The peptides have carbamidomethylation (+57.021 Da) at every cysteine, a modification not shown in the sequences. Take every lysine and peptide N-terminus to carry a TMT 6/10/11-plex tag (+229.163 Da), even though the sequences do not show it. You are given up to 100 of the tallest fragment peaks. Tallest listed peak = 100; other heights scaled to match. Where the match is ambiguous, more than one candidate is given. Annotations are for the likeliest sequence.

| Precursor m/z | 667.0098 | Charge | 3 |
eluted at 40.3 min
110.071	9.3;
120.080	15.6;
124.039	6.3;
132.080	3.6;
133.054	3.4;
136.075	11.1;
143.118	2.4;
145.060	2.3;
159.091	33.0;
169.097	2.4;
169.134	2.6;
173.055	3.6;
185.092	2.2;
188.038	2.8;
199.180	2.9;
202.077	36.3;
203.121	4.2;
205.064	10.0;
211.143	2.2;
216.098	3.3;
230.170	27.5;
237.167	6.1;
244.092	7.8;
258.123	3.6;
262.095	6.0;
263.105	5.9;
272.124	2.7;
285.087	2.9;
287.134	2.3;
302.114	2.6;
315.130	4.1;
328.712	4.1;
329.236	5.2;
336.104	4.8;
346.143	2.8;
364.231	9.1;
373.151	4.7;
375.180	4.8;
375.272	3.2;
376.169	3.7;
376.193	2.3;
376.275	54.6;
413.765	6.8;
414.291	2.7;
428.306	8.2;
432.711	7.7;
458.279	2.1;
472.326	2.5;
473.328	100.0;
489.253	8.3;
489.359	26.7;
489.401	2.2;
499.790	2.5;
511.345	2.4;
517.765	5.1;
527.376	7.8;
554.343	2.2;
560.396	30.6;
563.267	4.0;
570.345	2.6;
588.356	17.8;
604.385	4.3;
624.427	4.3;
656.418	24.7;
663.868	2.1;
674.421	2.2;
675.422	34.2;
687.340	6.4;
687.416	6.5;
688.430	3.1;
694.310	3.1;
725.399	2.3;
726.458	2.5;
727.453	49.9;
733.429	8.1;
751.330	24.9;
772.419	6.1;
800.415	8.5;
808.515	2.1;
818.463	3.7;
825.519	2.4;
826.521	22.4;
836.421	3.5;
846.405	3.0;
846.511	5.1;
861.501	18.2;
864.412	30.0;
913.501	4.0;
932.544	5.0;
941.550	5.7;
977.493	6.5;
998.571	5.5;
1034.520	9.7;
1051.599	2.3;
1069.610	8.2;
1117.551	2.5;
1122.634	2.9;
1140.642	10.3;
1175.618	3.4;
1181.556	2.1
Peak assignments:
- 230.17: intact tag
- 237.17: y2++
- 336.10: int GM(+15.99)M
- 346.14: int MVD
- 376.28: y1
- 473.33: y2
- 563.27: b3
- 570.35: y3-H2O
- 588.36: y3
- 687.42: y4
- 694.31: b4
- 751.33: b5
- 800.42: b6-CH4SO
- 818.46: y5
- 836.42: a6
- 846.41: b6-H2O
- 864.41: b6
- 913.50: b7-CH4SO
- 977.49: b7
- 1034.52: b8
- 1117.55: b9-CH4SO
- 1181.56: b9
Proposed sequence: M(+15.99)GEMGLLGM(+15.99)MVDPK (90%); or MGEM(+15.99)GLLGM(+15.99)MVDPK (5%)
The site of the modification is ambiguous.
Modifications: oxidation on M1 and oxidation on M9
Formula: C79[13C]8H149N17[15N]2O25S4
Calculated monoisotopic mass: 1998.0064 Da
Mass error: +0.6 ppm
Share of listed intensity explained: 36%
Backbone bonds with an ion: 11 of 13
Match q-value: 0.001
Residues the ladder does not order: M1-E3

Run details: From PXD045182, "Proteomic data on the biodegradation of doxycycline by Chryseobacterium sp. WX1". The sample under study is from Chryseobacterium sp. P567. The sample: strain: WX1; material: cells; time: 24 h; medium: doxycycline degradation medium. The protease here was trypsin. Acquired on Orbitrap Exploris 480 with HCD.